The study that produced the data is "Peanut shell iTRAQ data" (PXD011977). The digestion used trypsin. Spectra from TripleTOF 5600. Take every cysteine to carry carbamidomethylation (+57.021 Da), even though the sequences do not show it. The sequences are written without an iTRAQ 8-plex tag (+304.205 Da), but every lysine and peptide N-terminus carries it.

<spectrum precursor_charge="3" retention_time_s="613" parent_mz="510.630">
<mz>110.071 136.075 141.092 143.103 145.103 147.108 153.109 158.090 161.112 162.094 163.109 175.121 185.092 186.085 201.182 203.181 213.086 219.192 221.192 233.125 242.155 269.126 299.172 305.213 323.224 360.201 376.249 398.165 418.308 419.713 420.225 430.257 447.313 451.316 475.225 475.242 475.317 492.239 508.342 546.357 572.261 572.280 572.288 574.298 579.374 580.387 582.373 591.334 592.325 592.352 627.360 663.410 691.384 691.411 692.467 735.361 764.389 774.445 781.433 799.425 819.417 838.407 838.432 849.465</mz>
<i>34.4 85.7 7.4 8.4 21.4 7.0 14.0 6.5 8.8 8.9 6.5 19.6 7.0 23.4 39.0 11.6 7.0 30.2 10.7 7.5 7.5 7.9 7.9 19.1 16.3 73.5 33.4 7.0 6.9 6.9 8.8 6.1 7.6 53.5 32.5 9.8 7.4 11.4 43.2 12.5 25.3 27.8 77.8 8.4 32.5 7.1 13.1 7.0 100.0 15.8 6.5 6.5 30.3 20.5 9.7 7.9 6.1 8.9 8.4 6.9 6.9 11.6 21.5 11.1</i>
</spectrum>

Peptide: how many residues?
A total of 9 residues.

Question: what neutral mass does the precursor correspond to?
1528.868 Da = 3 × (m/z − 1.00728).

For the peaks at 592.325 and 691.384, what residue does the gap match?
The gap is 99.059, which matches valine (V), residue mass 99.068.

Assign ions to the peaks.
451.32: y1 +K; 508.34: y2 +G; 579.37: y3 +A; 692.47: y4 +I; 376.25: b1 +A; 592.33: b3 +TD; 691.38: b4 +V; 838.43: b5 +M[Oxidation]; 475.23: int(DVM[Oxidation]I); 305.21: whole tag

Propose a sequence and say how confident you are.
1) ATDVM[Oxidation]IAGK (0.99)

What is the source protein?
Adenosylhomocysteinase (Ahy_B03g061767, A0A444ZRU7), residues 255 to 263; it is shared, with other genes numbering 1.

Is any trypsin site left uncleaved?
The peptide contains none.

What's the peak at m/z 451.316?
What appears at m/z 451.316 is y1, namely the last residue (K), charge 1+.

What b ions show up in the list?
b1, b3, b4 and b5.